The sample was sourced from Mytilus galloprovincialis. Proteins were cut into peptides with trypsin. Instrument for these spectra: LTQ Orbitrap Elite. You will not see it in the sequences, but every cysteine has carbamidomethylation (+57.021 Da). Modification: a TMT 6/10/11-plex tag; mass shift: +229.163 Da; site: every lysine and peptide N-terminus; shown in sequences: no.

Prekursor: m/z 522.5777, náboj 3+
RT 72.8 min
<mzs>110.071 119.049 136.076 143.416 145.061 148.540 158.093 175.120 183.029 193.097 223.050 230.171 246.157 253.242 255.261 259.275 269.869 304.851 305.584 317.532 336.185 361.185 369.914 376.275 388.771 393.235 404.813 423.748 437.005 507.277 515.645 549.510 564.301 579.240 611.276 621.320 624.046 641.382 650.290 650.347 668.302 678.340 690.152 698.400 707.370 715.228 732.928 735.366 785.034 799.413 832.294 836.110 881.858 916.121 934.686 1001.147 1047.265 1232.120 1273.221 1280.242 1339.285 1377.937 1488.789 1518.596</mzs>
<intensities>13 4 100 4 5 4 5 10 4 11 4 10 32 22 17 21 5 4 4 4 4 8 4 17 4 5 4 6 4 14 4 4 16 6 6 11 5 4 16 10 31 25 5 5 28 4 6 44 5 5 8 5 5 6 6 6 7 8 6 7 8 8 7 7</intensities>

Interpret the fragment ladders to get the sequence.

In neutral form, the 3+ precursor at m/z 522.5777 has a mass of 1564.711 Da.

y series, reading in from the C-terminus, initial value water plus a proton (19.018):
y1 175.120: +156.102 = R
y2 246.157: +71.037 = A
y3 361.185: +115.028 = D
y5 611.276: +250.091 = possibly S + Y
y6 668.302: +57.026 = G
What remains between the final y ion and the whole peptide (MH+)? 897.42 = an open gap

Stepping through the b ions from the N-terminus, beginning from a proton (1.007):
b1 393.235: +392.228 = Y with the terminal +229.16
b(n) 507.277: +114.042 = maybe N, or G + G
b(n) 564.301: +57.024 = G
b(n) 621.320: +57.019 = G
b(n) 678.340: +57.020 = G
b(n) 735.366: +57.026 = G

The complement of y 668.302 lies 163.06 from b 735.366: Y

Sequence with mass gaps: Y<114.042>GGGGYG<250.091>DAR.

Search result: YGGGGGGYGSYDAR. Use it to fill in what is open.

114.042 = GG (calculated 114.043)
250.091 = SY (calculated 250.095)
The peptide's calculated mass is 1564.711 Da.

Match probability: 99%
Explained peaks: y1 = 175.120; y2 = 246.157; y3 = 361.185; y5 = 611.276; y6 = 668.302; b1 = 393.235; b3 = 507.277; b4 = 564.301; b5 = 621.320; b6 = 678.340; b7 = 735.366; y1-NH3 = 158.093; y6-H2O = 650.290; a6 = 650.347; a7 = 707.370; internal GS = 145.061; imm(Y) = 136.076; intact tag = 230.171